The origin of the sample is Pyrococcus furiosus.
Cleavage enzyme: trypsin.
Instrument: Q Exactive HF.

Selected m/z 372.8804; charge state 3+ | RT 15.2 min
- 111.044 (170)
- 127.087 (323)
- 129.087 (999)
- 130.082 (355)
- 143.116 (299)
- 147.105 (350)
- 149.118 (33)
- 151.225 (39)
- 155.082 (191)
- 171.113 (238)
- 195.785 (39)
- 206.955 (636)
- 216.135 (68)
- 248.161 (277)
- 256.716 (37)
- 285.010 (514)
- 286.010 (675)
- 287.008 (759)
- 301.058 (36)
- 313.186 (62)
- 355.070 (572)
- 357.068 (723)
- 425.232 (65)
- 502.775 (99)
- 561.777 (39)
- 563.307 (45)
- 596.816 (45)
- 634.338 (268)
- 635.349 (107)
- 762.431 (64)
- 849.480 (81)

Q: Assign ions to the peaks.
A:
y2 +TK: 248.161
y5 +TDV: 563.307
y6 +A: 634.338
y7 +K: 762.431
y8 +S: 849.480
y8²⁺: 425.232
b2 +LG: 171.113
a2: 143.116

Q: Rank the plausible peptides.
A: LGPSKATDVTK 99%

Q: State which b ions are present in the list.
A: b2.

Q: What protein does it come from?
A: HTH-type sugar sensing transcriptional regulator TrmBL1 (trmBL1, Q8U4G4), residues 29 to 39.

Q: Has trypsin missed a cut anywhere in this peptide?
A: 1, after K5.

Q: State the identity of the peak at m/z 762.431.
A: The m/z 762.431 peak is y7, meaning the last 7 residues (KATDVTK), charge 1+.